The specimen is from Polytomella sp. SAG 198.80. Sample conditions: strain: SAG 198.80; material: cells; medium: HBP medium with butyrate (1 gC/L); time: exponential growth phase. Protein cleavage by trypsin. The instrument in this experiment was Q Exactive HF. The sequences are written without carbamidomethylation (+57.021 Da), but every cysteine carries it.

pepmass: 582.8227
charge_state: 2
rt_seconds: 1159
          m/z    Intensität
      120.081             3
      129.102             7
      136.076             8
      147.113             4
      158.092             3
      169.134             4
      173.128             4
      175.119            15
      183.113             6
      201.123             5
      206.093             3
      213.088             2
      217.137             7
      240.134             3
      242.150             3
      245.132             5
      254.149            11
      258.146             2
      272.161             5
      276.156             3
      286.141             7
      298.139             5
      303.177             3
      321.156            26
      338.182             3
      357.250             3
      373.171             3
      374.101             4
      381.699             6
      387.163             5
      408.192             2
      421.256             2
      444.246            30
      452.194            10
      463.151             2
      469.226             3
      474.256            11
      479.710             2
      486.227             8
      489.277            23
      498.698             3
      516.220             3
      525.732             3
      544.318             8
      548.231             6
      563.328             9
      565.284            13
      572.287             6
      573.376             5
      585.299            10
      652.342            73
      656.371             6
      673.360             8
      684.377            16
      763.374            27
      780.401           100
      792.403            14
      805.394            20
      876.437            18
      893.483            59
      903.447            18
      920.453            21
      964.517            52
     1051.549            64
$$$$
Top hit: LSALQYSVQR
Match probability: 99%
Modified residues: none
Error: +0.8 ppm
Backbone bonds with an ion: 8 of 9
Precursor neutral mass: 1163.631 Da
Ions assigned: 780.401: y6, 652.342: y5, 1051.549: y9, 893.483: y7, 964.517: y8, 763.374: y6-NH3, 489.277: y4, 175.119: y1, 474.256: y8-NH3^2+, 254.149: b3-H2O, 136.076: immonium Y, 381.699: y6-H2O^2+, 183.113: b2-H2O, 272.161: b3, 201.123: b2, 173.128: a2, 242.150: internal LQ, 158.092: y1-NH3, 303.177: y2
Apparently also in the isolation window: IMQNDAAVFR [z=2] - 245.132: b2, 421.256: y3, 563.328: y5, 792.403: y7, 920.453: y8